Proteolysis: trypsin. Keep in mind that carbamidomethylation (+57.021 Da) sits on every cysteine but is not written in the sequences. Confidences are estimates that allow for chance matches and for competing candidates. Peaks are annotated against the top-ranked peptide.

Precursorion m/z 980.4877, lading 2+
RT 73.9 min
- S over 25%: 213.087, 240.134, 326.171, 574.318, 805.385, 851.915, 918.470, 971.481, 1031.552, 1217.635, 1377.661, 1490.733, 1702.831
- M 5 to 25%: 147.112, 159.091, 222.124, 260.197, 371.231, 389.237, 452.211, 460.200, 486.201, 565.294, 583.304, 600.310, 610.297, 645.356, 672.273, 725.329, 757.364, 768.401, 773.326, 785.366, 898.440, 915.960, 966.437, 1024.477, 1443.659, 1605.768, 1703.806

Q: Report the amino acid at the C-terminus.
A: K (lysine).

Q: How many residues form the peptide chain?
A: Residues: 16.

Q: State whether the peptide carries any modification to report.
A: Nope.

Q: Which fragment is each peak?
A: 1377.66 (y11+); 1702.83 (y14+); 918.47 (y8+); 1031.55 (y9+); 1217.64 (y10+); 805.39 (y7+); 240.13 (b2-H2O+); 213.09 (int(PD)); 851.92 (y14++); 574.32 (y5+); 1490.73 (y12+); 971.48 (parent-H2O++); 326.17 (int(PDI)); 486.20 (int(PDIC)); 645.36 (y6+); 260.20 (y2+); 785.37 (int(PDICWL)); 1443.66 (b12+); 1605.77 (y13+); 460.20 (int(ICW)); 371.23 (y3-H2O+); 600.31 (y10-H2O++); 147.11 (y1+); 725.33 (b6-H2O+); 1024.48 (b8-H2O+); 583.30 (b5+); 159.09 (immonium W); 389.24 (y3+); 898.44 (b15-H2O++); 915.96 (y15++); 565.29 (b5-H2O+); 452.21 (b4-H2O+)

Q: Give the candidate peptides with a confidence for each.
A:
* EKPDICWLLCAGQELK | 99%

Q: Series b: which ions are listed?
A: b5 and b12.

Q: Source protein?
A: Uncharacterized protein (SMACR_05197, A0A8S8ZSJ1), residues 78 to 93.